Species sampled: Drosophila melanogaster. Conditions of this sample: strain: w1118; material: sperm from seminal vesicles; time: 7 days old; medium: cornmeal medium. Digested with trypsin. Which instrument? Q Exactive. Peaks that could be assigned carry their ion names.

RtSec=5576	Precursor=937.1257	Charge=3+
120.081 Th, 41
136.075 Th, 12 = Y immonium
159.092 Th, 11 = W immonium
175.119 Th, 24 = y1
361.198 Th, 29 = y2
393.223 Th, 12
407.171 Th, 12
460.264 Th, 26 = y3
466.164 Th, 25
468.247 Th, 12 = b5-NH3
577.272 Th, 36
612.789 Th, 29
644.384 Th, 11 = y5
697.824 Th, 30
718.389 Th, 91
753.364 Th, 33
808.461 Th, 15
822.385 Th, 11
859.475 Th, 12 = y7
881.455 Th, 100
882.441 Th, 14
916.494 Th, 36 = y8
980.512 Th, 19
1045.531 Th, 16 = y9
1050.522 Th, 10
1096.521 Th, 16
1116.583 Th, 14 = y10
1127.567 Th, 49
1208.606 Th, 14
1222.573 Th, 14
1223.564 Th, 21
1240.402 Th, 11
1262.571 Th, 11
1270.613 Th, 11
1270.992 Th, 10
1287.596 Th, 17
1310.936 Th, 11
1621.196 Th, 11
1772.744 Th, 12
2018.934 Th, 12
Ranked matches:
- GITNVLVDGM(+15.99)DYAEQAAEGSQLAVWR | 90%
Modifications: oxidation on M10
Chemical formula: C121H189N33O42S
Explained intensity: 23%
Bonds covered: 8 of 25
Protein match: Cytosol aminopeptidase (S-Lap7, Q500X4)
Termini: one end was not made by the enzyme
Residues whose order the peaks leave open: G1-A16, S20-Q21, L22-A23